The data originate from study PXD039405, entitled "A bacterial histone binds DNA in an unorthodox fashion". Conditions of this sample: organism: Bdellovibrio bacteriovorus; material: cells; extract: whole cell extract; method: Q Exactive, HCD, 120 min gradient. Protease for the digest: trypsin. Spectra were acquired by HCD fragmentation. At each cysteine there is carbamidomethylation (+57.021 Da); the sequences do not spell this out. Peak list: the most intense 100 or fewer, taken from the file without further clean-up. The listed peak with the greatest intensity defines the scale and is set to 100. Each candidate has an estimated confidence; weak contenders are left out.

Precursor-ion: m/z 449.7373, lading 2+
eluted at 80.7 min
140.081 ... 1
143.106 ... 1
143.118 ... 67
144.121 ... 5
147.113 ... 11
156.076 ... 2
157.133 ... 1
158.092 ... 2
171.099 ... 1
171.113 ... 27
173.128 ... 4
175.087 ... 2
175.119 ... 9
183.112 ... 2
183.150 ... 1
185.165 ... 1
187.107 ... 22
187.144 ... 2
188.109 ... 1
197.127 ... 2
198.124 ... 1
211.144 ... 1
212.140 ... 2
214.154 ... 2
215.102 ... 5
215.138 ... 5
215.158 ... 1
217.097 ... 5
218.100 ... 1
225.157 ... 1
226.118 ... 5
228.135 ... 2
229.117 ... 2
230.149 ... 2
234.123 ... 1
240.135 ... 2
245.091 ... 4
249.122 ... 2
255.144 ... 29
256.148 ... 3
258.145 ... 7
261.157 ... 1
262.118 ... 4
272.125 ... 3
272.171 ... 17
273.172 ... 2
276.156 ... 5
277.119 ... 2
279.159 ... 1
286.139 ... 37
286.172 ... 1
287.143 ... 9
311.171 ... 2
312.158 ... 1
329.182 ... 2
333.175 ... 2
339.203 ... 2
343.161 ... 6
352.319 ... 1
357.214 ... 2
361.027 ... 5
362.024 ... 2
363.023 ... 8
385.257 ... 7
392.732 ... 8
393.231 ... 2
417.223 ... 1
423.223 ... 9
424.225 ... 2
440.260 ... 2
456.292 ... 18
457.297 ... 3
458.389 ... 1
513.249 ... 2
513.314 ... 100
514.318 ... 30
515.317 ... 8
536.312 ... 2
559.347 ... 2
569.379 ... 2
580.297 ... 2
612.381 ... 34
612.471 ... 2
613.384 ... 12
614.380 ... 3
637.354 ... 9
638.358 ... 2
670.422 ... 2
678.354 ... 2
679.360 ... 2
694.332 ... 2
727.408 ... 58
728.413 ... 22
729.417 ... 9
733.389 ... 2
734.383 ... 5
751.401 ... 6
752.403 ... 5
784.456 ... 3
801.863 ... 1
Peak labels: 147.113: y1, 234.123: a2, 245.091: b2-NH3, 258.145: y2-H2O, 262.118: b2, 276.156: y2, 423.223: y3, 424.225: y3 isotope, 536.312: y4, 637.354: y5, 638.358: y5 isotope, 733.389: y6-H2O, 751.401: y6, 752.403: y6 isotope
Interpretation: FNTLFEK [90%]
PTMs: none | Molecular formula: C43H63N9O12 | Precursor error: +0.5 ppm | Share of listed intensity explained: 10% | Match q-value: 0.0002 | Protein: Multidrug resistance protein MdtF (mdtF, Q8X3J5) | Protein positions: 514-520 | Protein's organism: Escherichia coli | Measured neutral mass: 897.460 Da
Probable second peptide in the scan: GIDVGAIPR (2+), giving 171.113: b2, 175.119: y1, 272.171: y2, 286.139: b3, 385.257: y3, 456.292: y4, 513.314: y5, 612.381: y6, 727.408: y7